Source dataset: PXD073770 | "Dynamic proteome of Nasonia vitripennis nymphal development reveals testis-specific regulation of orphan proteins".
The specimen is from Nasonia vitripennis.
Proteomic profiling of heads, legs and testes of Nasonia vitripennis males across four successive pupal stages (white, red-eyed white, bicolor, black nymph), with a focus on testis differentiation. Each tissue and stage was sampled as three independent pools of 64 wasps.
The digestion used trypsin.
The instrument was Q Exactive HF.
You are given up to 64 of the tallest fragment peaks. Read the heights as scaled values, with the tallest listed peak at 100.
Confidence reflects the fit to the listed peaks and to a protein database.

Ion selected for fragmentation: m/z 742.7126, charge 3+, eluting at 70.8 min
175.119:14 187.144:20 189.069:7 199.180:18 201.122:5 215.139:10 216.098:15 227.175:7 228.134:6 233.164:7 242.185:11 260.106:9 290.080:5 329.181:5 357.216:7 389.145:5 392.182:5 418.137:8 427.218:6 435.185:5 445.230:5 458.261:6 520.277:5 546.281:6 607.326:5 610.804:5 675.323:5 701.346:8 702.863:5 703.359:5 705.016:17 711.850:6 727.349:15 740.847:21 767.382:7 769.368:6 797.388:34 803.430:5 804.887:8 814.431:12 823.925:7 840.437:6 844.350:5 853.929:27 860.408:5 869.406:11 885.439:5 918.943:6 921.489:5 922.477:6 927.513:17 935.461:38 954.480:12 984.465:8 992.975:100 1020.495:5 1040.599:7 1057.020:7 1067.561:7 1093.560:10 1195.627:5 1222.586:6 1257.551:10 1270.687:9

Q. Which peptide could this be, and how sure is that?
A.
  IKDYLLMEEEFIRNQER (prob. 0.99)

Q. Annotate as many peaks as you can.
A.
  175.119 y1
  546.281 y8(2+)
  610.804 y9(2+)
  675.323 y10(2+)
  740.847 y11(2+)
  797.388 y12(2+)
  853.929 y13(2+)
  935.461 y14(2+)
  992.975 y15(2+)
  1057.020 y16(2+)
  705.016 y16(3+)
  242.185 b2
  357.216 b3
  520.277 b4
  984.465 y15-17(2+)
  199.180 LL-28 internal
  227.175 LL internal
  392.182 DYL internal
Looks chimeric with: C[+57.0215]EQLNISGNFFR, 2+, precursor 742.85. Ions: b2 290.080, b3 418.137, y6 727.349, y7 840.437, y8 954.480, y9 1067.561, y10 1195.627